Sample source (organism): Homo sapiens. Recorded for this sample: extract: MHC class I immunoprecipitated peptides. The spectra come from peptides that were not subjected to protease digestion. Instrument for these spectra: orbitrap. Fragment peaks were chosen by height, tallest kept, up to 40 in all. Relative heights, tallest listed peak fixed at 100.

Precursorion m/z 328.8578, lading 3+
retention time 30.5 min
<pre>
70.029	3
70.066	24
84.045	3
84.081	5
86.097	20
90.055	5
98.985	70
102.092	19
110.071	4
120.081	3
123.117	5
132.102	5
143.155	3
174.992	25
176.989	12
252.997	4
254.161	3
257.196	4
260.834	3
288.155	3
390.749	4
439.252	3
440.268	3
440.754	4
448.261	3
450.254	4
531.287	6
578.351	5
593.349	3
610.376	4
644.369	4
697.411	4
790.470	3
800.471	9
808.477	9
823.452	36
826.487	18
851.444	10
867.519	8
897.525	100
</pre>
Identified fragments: 90.055 -> y1, 288.155 -> y3, 531.287 -> y5, 644.369 -> y6, 800.471 -> y7, 897.525 -> y8, 697.411 -> b6, 448.261 -> b8++, 440.754 -> y8-NH3++, 439.252 -> b8-H2O++, 254.161 -> internal PR, 610.376 -> internal PRISR, 70.066 -> Imm-P, 86.097 -> Imm-L/I
Best hit: SPRISRPTA (very high, 99%)
Modified residues: none
Molecular formula: C41H73N15O13
Monoisotopic mass: 983.5512 Da
Share of listed intensity explained: 41%
Backbone bonds with an ion: 6 of 8
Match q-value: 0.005
Source protein: Remodeling and spacing factor 1 (RSF1, Q96T23)
Protein positions: 778-786
Organism: Homo sapiens
Stretches of unproven order: S5-R6, P7-T8